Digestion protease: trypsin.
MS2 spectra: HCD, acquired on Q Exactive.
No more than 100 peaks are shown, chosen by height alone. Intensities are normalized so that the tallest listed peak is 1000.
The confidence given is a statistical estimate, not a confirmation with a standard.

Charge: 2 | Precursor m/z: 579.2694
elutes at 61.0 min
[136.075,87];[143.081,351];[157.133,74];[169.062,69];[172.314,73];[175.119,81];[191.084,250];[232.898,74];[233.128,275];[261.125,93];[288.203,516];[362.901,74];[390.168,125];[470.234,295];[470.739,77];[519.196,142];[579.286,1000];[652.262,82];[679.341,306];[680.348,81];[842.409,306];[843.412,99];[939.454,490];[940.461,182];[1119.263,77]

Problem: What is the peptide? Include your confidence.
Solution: SMPYEFDIR 99%

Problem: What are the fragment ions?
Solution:
  136.075 imm Y
  175.119 y1
  191.084 a2
  233.128 int PY-CO
  261.125 int PY
  288.203 y2
  390.168 int PYE
  470.234 y7++
  470.739 y7++ M+1
  652.262 int PYEFD
  679.341 y5
  680.348 y5 M+1
  842.409 y6
  843.412 y6 M+1
  939.454 y7
  940.461 y7 M+1

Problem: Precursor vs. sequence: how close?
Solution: The calculated value is m/z 579.2684, and the resulting error is +1.7 ppm.